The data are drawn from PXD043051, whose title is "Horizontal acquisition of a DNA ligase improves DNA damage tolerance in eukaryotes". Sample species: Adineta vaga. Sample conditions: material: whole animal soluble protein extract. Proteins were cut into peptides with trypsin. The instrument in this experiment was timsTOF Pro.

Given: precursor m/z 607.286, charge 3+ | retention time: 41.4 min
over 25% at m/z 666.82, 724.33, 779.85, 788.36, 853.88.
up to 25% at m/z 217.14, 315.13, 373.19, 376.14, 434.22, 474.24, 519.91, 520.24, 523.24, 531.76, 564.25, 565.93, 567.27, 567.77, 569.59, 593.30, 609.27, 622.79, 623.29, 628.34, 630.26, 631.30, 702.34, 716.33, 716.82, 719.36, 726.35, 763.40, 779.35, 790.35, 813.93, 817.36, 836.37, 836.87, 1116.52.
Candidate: LMQDAQADIDREMQR
Estimated confidence: near certain, 99%
PTMs: none; Calculated monoisotopic mass: 1818.8353 Da; Bonds covered: 10 of 14
Interpreted peaks: {"a2": 217.14, "b3": 373.19, "y3": 434.22, "y7++": 474.24, "y8-NH3++": 523.24, "y8++": 531.76, "y9++": 567.27, "y9++ iso1": 567.77, "y14+++": 569.59, "y10-NH3++": 622.79, "y10-NH3++ iso1": 623.29, "y10++": 631.30, "y11++": 666.82, "y5-NH3": 702.34, "y5": 719.36, "y12++": 724.33, "y13-H2O++": 779.35, "y13-NH3++": 779.85, "y13++": 788.36, "y6-NH3": 817.36, "y14++": 853.88, "y9-NH3": 1116.52}